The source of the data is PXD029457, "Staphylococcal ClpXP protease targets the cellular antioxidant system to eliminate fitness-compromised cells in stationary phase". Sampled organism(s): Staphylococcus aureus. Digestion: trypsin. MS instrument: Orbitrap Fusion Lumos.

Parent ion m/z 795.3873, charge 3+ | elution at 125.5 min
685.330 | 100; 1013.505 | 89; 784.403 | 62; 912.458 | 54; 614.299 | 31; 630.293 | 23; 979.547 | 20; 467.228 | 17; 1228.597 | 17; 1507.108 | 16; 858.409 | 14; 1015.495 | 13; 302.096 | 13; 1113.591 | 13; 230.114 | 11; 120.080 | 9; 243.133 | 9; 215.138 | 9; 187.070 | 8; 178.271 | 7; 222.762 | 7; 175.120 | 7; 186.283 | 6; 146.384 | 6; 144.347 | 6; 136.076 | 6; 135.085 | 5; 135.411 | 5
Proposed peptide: ELGAC[+57.0215]VIDIGEDVTQVAFYER (0.99)
Modified residues: carbamidomethylation on C5
Mass error: +1.5 ppm
Bonds covered: 10 of 20
Organism: Staphylococcus aureus
Measured neutral mass: 2383.140 Da
Peaks accounted for:
685.330 | 100 y5; 1013.505 | 89 y8; 784.403 | 62 y6; 912.458 | 54 y7; 614.299 | 31 y4; 630.293 | 23 b6; 979.547 | 20 ?; 467.228 | 17 y3; 1228.597 | 17 ?; 1507.108 | 16 ?; 858.409 | 14 b8; 1015.495 | 13 ?; 302.096 | 13 ?; 1113.591 | 13 ?; 230.114 | 11 TQ internal; 120.080 | 9 immonium F; 243.133 | 9 b2; 215.138 | 9 a2; 187.070 | 8 GE internal; 178.271 | 7 ?; 222.762 | 7 ?; 175.120 | 7 y1; 186.283 | 6 ?; 146.384 | 6 ?; 144.347 | 6 ?; 136.076 | 6 immonium Y; 135.085 | 5 ?; 135.411 | 5 ?